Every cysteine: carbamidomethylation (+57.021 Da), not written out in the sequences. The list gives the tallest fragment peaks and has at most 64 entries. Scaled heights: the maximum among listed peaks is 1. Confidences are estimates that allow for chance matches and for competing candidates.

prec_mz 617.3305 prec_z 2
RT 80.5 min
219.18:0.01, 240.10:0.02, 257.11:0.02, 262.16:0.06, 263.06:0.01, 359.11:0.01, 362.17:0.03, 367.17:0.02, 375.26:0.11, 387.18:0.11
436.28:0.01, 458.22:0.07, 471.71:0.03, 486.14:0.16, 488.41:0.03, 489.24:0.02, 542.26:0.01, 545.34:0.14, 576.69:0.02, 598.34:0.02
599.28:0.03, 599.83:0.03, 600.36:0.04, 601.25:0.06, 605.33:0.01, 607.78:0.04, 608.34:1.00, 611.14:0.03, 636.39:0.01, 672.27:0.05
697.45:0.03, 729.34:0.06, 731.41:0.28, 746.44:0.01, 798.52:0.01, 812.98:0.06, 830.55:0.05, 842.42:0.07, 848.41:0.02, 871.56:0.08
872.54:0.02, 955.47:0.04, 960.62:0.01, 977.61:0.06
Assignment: QQFVDAGLLSR - secure
Mods: none
Elemental formula: C54H88N16O17
Precursor mass error: -4.0 ppm
Backbone bonds with an ion: 7 of 10
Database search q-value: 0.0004
Source protein: EF-hand domain-containing protein (AB1Y20_002671, A0AB34J9Q4)
Fragment matches:
219.18:0.01 = n/a, 240.10:0.02 = b2-17, 257.11:0.02 = b2, 262.16:0.06 = y2, 263.06:0.01 = n/a, 359.11:0.01 = n/a, 362.17:0.03 = n/a, 367.17:0.02 = n/a, 375.26:0.11 = y3, 387.18:0.11 = b3-17
436.28:0.01 = n/a, 458.22:0.07 = n/a, 471.71:0.03 = n/a, 486.14:0.16 = b4-17, 488.41:0.03 = y4, 489.24:0.02 = n/a, 542.26:0.01 = n/a, 545.34:0.14 = y5, 576.69:0.02 = n/a, 598.34:0.02 = n/a
599.28:0.03 = y6-17, 599.83:0.03 = n/a, 600.36:0.04 = b5-18, 601.25:0.06 = b5-17, 605.33:0.01 = n/a, 607.78:0.04 = n/a, 608.34:1.00 = precursor-18^2, 611.14:0.03 = n/a, 636.39:0.01 = n/a, 672.27:0.05 = b6-17
697.45:0.03 = n/a, 729.34:0.06 = b7-17, 731.41:0.28 = y7, 746.44:0.01 = n/a, 798.52:0.01 = n/a, 812.98:0.06 = n/a, 830.55:0.05 = y8, 842.42:0.07 = b8-17, 848.41:0.02 = n/a, 871.56:0.08 = n/a
872.54:0.02 = n/a, 955.47:0.04 = b9-17, 960.62:0.01 = n/a, 977.61:0.06 = y9

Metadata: Taxonomy: Prymnesium parvum. Experimental condition: strain: 12B1; material: lyophilized cell pellet; extract: tryptic peptides (urea/SDS lysate). Protease used: trypsin. Mass spectrometer Orbitrap Fusion, fragmentation CID. The fragment scans are low resolution (about ±0.5 m/z).